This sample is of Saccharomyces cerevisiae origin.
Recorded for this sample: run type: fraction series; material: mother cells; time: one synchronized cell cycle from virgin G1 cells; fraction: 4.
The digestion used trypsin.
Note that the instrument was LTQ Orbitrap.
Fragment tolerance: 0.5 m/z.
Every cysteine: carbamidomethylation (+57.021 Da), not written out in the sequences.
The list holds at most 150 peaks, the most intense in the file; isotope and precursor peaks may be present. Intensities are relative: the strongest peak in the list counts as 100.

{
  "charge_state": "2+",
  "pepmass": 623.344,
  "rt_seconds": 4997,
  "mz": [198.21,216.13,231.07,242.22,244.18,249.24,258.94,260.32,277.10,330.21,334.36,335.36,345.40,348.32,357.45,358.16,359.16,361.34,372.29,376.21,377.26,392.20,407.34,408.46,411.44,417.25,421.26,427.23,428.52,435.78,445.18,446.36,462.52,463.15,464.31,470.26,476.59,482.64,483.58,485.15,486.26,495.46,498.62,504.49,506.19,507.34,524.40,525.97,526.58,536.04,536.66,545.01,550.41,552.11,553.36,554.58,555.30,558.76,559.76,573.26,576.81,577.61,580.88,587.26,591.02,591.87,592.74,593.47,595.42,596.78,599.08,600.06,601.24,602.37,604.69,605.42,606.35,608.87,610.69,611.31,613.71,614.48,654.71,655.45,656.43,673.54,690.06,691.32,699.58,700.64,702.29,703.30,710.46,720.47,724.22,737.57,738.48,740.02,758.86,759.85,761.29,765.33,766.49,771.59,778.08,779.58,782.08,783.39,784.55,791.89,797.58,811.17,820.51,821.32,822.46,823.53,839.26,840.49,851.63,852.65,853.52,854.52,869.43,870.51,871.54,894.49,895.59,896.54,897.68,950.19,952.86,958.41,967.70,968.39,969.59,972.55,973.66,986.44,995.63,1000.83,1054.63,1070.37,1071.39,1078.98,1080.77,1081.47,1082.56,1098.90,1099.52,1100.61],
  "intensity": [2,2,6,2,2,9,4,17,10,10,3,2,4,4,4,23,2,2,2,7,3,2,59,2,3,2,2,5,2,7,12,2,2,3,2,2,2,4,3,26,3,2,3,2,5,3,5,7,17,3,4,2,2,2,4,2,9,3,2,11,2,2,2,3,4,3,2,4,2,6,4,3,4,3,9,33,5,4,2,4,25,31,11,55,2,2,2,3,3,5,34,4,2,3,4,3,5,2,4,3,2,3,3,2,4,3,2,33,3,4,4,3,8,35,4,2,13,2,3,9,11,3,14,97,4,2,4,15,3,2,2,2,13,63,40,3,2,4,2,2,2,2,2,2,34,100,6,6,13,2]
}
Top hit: EFVSQELFIK(+6)
Certainty: 99%
PTMs: a heavy SILAC label on K10
Chemical formula: C53[13C]6H90N12O17
Monoisotopic mass: 1244.6748 Da
Bond coverage: 5 of 9
Protein match: eIF-2-alpha kinase activator GCN1 (GCN1, P33892)
Protein's organism: Saccharomyces cerevisiae
Precursor neutral mass: 1244.673 Da
Residues whose order the peaks leave open: E1-F2, L7-K10
Fragment matches:
249.24  a2 or y2-NH3
277.10  b2
358.16  b3-H2O
359.16  b3-H2O iso1
376.21  b3
445.18  b4-H2O
446.36  b4-H2O iso1
463.15  b4
526.58  y4
573.26  b5-H2O
614.48  precursor-H2O++
655.45  y5
656.43  y5 iso1
702.29  b6-H2O
766.49  y6-NH3
783.39  y6
784.55  y6 iso1
853.52  y7-NH3
854.52  y7-NH3 iso1
870.51  y7
871.54  y7 iso1
969.59  y8